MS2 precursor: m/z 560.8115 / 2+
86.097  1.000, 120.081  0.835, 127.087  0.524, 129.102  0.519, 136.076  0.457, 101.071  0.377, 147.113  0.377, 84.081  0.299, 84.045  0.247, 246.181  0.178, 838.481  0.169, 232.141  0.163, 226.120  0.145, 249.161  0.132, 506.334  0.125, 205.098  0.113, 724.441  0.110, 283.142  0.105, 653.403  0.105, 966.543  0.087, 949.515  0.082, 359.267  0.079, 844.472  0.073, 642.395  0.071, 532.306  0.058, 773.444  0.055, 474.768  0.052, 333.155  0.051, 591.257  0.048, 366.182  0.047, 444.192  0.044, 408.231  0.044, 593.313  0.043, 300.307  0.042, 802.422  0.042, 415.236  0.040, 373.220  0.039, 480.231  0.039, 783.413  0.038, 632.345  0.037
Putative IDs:
* GPQNAFFLVK (near certain, 99%)
Mods: none | Theoretical neutral mass: 1119.6077 Da | Error: +0.7 ppm | Backbone bonds with an ion: 9 of 9 | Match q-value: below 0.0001 | From protein: Transcriptional enhancer factor TEF-1 (Tead1, P30051) | Location: 280-289 | Residues whose order the peaks leave open: none
Assigned peaks:
imm(Q-17) 84.045
imm(K-17) 84.081
imm(L/I) 86.097
imm(Q) 101.071
imm(F) 120.081
a2 127.087
y1-18 129.102
y1 147.113
PQ internal 226.120
y2 246.181
b3 283.142
NAF internal 333.155
y3 359.267
AFF internal 366.182
FFL internal 408.231
y4 506.334
y9^2 532.306
y5 653.403
y6 724.441
y7 838.481
y8-17 949.515
y8 966.543

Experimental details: The specimen is from Mus musculus. The enzyme used for digestion was trypsin. The fragmentation method was HCD, and the measurements were made on Q Exactive HF-X.